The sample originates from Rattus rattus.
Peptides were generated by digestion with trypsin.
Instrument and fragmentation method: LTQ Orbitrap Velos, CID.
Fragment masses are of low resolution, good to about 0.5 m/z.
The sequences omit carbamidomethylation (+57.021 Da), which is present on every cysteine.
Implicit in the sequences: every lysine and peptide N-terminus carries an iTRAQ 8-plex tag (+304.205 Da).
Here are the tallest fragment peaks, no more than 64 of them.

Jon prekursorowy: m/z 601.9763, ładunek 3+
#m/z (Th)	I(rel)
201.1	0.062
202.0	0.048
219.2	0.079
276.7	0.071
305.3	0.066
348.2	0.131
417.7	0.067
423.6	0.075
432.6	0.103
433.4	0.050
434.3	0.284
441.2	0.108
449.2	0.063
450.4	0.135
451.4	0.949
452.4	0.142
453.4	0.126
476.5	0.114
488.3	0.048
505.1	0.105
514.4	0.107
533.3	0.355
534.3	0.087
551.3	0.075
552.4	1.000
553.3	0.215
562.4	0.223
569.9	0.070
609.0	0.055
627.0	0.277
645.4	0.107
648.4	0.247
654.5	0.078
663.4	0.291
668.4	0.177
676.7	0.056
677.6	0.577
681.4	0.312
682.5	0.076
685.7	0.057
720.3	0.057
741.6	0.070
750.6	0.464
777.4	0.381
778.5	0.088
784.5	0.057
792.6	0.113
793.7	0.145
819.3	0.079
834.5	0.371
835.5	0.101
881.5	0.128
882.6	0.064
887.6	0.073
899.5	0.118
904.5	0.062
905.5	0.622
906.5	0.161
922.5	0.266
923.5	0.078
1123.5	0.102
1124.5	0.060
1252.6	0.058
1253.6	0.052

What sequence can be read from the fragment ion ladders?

Taking the precursor at m/z 601.9763 with its charge of 3+, we get a neutral mass of 1802.907 Da.

y series (read from the C-terminus; start 19.018, water plus a proton):
y1 451.4: +432.4 = K(+304.21)
y2 552.4: +101.0 = T
y3 681.4: +129.0 = E
y 899.5: +218.1 = possibly A + F, or A + M(+15.99), or M + S (order not shown)
The gap from the last y ion to the whole peptide (MH+) is 904.4, which corresponds to an unassigned stretch

The b ladder begins at 1.007 (a proton) and is read from the N-terminus:
b1 434.3: +433.3 = E with the terminal +304.21
b2 533.3: +99.0 = V
b3 648.4: +115.1 = D
b4 777.4: +129.0 = E
b5 834.5: +57.1 = G
b6 905.5: +71.0 = A
b 1123.5: +218.0 = possibly A + F, or A + M(+15.99), or M + S (order not shown)
b 1252.6: +129.1 = E
MH+ - H2O - last b ion: 533.3 = possibly K(+304.21) + T (order not shown)

So far the sequence reads EVDEGA{218.0}ETK, with masses in place of the unread parts.

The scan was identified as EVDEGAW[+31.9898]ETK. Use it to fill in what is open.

218.0: W[+31.9898], 218.069 by calculation
The peptide's calculated mass is 1802.915 Da.

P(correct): 0.90
Marked peaks: 276.7 y2++, 417.7 b5++, 434.3 b1, 450.4 y4++, 451.4 y1, 452.4 y1 isotope, 514.4 y6++, 533.3 b2, 534.3 b2 isotope, 552.4 y2, 553.3 y2 isotope, 562.4 b7++, 569.9 y7-H2O++, 627.0 b8++, 648.4 b3, 663.4 y3-H2O, 668.4 b9-H2O++, 677.6 b9++, 681.4 y3, 682.5 y3 isotope, 777.4 b4, 778.5 b4 isotope, 834.5 b5, 835.5 b5 isotope, 881.5 y4-H2O, 887.6 b6-H2O, 899.5 y4, 905.5 b6, 906.5 b6 isotope, 1123.5 b7, 1124.5 b7 isotope, 1252.6 b8